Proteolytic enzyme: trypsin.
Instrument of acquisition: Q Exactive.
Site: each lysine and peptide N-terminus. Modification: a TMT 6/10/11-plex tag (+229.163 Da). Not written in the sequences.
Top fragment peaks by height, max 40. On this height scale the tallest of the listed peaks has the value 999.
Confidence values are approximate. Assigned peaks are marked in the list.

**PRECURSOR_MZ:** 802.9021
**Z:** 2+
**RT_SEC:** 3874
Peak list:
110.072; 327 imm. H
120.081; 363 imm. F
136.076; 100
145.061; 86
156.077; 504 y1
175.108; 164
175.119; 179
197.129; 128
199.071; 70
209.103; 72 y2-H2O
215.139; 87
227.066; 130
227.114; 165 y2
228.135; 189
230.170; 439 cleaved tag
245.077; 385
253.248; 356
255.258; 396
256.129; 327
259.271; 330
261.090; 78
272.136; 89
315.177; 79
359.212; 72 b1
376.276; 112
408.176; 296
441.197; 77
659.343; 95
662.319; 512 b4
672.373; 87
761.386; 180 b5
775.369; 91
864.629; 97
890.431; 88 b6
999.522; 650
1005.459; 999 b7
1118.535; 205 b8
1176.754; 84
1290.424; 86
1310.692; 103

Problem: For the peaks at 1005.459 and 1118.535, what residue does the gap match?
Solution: The interval measures 113.076 and matches leucine or isoleucine (L/I), residue mass 113.084.

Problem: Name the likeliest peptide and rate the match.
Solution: ESTDVEDLFIAH (0.99)

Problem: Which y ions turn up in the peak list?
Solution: y1 and y2.

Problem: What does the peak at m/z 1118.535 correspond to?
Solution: m/z 1118.535: b8, the first 8 residues (ESTDVEDL), charge 1+.

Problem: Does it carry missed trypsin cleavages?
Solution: No, none.

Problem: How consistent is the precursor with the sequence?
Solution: -2.2 ppm, based on a calculated m/z of 802.9039.